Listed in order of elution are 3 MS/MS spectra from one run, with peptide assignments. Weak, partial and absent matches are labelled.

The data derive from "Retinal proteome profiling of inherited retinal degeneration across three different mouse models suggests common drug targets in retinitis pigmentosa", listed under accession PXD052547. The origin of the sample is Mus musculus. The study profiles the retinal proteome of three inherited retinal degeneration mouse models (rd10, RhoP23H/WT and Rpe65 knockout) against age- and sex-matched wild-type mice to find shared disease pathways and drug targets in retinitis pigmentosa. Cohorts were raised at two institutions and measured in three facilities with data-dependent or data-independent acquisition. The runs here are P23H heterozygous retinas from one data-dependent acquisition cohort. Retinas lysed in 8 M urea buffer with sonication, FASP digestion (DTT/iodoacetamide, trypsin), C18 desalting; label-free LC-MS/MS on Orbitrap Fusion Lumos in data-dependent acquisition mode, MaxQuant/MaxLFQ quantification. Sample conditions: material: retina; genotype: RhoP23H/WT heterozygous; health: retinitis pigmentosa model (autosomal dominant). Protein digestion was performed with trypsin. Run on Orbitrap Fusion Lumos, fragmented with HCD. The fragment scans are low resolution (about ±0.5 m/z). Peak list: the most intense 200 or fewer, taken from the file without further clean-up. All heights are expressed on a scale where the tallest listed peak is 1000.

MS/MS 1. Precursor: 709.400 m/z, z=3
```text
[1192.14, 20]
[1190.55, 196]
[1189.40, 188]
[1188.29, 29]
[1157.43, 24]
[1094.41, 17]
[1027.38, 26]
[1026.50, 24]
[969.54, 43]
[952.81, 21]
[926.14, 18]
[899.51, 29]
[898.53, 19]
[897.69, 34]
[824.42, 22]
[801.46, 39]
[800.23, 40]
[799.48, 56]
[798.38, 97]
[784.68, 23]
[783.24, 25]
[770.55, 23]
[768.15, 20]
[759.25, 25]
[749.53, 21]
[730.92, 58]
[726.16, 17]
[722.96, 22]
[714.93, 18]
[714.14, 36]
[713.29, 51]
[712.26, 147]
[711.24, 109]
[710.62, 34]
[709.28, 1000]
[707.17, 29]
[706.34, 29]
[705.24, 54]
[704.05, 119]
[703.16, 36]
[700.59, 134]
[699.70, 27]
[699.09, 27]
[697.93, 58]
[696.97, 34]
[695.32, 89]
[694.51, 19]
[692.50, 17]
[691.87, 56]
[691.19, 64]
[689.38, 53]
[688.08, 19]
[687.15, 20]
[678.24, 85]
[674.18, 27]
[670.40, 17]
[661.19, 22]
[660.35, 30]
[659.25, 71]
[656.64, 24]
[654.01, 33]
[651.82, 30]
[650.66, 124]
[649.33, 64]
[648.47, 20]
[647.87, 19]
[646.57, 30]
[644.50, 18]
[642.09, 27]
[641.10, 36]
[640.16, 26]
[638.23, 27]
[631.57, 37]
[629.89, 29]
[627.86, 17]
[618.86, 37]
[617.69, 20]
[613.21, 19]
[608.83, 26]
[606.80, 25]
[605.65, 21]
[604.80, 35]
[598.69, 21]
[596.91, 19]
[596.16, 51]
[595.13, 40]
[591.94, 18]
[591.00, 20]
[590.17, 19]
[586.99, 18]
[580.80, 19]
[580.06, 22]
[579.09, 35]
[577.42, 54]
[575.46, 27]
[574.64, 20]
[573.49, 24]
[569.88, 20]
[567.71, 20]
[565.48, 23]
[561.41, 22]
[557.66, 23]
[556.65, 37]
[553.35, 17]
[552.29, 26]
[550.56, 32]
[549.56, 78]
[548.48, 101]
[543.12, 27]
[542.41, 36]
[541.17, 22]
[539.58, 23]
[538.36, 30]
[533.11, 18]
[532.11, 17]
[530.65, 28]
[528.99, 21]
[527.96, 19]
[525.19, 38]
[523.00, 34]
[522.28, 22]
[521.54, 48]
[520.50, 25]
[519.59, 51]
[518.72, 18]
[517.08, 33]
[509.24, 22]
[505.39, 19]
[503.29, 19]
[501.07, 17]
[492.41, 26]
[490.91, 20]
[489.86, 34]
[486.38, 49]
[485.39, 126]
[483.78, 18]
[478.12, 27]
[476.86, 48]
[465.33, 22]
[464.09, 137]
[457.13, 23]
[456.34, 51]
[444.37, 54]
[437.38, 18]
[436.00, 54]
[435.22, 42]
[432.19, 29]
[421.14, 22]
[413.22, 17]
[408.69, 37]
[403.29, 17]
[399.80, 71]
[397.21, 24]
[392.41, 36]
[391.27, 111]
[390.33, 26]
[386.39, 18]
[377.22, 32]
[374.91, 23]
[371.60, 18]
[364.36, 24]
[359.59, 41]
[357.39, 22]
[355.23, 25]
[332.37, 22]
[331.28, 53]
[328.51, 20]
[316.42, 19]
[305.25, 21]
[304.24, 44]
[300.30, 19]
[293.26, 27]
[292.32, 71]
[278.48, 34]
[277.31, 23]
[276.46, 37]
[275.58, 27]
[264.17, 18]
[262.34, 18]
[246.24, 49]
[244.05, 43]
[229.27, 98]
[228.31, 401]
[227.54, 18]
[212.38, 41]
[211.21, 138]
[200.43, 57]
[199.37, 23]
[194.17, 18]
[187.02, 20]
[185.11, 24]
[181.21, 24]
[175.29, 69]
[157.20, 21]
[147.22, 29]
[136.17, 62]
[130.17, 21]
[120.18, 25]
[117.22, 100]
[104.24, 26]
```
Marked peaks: none
Interpretation: no confident match

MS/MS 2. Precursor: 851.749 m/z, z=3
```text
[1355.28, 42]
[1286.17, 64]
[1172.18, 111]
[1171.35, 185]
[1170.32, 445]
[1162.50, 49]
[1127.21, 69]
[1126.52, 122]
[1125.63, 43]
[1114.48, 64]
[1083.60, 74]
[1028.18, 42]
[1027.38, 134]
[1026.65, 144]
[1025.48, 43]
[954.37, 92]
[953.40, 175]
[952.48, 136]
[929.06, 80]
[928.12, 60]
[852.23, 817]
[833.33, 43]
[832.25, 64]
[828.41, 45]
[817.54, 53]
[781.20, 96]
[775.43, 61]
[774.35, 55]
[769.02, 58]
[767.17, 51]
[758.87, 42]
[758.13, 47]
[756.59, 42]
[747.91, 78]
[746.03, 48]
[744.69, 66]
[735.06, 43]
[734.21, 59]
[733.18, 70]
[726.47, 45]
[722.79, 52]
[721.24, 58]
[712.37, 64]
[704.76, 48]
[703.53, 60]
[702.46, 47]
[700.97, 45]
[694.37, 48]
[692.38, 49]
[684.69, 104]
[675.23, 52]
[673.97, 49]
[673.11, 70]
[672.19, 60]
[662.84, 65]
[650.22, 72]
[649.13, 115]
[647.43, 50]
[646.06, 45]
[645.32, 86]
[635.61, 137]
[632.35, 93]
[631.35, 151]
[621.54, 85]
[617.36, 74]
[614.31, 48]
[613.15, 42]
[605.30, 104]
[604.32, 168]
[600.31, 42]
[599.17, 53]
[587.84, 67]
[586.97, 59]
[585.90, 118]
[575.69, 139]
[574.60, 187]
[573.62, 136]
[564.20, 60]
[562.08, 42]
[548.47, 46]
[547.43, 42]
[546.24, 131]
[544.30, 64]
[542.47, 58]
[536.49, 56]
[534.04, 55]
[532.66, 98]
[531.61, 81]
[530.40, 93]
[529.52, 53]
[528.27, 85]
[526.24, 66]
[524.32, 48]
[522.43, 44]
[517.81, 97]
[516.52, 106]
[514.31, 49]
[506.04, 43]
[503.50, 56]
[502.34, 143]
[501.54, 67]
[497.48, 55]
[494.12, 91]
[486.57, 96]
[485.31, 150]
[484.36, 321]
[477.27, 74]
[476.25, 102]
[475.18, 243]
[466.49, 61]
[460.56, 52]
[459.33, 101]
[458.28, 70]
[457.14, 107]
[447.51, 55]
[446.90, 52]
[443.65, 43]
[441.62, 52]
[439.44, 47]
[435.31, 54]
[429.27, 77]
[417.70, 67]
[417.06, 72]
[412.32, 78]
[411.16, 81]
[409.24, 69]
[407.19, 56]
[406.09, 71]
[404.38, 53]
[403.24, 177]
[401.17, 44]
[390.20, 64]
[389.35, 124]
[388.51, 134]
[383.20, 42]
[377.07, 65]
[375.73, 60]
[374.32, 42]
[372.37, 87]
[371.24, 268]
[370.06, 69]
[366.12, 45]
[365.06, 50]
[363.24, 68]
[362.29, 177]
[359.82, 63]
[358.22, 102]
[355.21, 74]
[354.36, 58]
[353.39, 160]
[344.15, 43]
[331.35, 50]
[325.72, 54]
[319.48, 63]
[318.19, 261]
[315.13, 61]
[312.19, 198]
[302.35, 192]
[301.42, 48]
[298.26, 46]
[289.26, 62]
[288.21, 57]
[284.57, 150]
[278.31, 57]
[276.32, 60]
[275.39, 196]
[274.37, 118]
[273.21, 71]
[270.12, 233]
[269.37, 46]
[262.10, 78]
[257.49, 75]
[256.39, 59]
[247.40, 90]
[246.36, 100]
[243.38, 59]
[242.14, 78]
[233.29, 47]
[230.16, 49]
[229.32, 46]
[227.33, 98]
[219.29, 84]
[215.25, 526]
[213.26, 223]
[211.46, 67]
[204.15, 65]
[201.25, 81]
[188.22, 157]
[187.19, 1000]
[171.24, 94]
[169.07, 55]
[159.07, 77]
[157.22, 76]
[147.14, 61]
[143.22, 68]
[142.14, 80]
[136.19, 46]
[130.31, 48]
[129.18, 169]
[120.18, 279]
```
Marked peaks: 275.39 y_2; 388.51 y_3; 744.69 y_6; 1026.65 y_17++; 1170.32 y_20++; 215.25 b_2; 302.35 b_3; 502.34 b_5; 484.36 b_5-H2O; 631.35 b_6-H2O; 187.19 a_2; 274.37 a_3; 953.40 y_16++ or b_17-H2O++; 120.18 imm(F); 503.50 b_5 isotope
Interpretation: DVSSLFPDVVN[Deamidated]C[Carbamidomethyl]MQTDNLELKK, 60%; or DVSSLFPDVVNC[Carbamidomethyl]MQ[Deamidated]TDNLELKK, 20%; or DVSSLFPDVVNC[Carbamidomethyl]MQTDN[Deamidated]LELKK, 5%; or another sequence or form, 15%

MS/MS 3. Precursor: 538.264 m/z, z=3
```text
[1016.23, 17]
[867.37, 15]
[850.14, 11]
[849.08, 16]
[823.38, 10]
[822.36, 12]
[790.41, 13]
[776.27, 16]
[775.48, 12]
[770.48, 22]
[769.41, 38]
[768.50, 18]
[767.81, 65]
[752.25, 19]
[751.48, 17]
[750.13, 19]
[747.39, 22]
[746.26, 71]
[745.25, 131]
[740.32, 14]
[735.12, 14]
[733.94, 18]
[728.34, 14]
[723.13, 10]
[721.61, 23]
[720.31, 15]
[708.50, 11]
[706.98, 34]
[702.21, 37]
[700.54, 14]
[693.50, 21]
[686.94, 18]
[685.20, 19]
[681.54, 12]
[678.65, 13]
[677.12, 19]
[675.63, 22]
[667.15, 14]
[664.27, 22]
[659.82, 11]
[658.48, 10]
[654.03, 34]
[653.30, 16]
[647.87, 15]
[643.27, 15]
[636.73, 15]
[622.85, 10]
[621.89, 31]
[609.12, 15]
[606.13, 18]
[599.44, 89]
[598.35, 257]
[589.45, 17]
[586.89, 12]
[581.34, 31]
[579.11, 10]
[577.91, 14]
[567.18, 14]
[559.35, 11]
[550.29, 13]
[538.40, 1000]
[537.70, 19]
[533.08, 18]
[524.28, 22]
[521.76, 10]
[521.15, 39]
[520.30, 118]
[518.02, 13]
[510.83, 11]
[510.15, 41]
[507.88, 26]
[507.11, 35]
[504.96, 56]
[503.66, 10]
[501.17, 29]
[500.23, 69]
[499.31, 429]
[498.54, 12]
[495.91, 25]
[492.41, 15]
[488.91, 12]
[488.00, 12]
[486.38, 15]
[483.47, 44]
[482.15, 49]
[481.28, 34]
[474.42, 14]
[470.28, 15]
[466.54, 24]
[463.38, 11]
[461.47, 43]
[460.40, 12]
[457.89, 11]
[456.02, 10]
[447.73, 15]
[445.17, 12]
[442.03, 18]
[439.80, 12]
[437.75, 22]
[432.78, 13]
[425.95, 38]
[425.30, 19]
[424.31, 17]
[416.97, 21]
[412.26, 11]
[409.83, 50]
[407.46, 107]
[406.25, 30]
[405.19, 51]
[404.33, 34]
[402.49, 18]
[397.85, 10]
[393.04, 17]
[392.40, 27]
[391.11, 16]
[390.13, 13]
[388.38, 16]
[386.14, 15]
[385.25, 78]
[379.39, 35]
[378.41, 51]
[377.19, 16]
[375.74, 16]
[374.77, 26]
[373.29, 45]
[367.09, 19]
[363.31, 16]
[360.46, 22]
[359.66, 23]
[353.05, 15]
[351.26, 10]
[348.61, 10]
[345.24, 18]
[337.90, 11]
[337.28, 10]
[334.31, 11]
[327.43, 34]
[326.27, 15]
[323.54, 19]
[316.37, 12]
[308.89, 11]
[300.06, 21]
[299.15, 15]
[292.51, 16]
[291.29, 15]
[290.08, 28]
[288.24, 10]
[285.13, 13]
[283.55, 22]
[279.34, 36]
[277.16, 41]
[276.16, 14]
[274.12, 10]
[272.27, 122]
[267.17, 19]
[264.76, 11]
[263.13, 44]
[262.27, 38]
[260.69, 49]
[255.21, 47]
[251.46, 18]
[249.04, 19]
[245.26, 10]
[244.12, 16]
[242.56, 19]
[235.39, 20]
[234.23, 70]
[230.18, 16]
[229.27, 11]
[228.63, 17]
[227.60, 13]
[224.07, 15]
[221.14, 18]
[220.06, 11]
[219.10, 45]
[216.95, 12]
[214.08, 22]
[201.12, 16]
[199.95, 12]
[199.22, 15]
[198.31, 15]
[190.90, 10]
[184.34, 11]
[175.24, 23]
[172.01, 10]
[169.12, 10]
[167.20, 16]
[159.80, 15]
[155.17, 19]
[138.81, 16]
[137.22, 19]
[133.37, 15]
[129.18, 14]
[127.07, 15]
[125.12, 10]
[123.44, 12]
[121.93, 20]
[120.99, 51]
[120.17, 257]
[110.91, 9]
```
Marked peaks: 272.27 y_2; 385.25 y_3; 499.31 y_4; 598.35 y_5; 745.25 y_6; 373.29 y_6++; 263.13 b_2; 769.41 b_6; 255.21 y_2-NH3; 507.11 b_4-H2O; 120.17 imm(F); 386.14 y_3 isotope; 500.23 y_4 isotope; 599.44 y_5 isotope; 746.26 y_6 isotope; 770.48 b_6 isotope
Interpretation: N[Deamidated]FDFEDVFVNIPR, 45%; or NFDFEDVFVNIPR with an M+1 precursor, 40%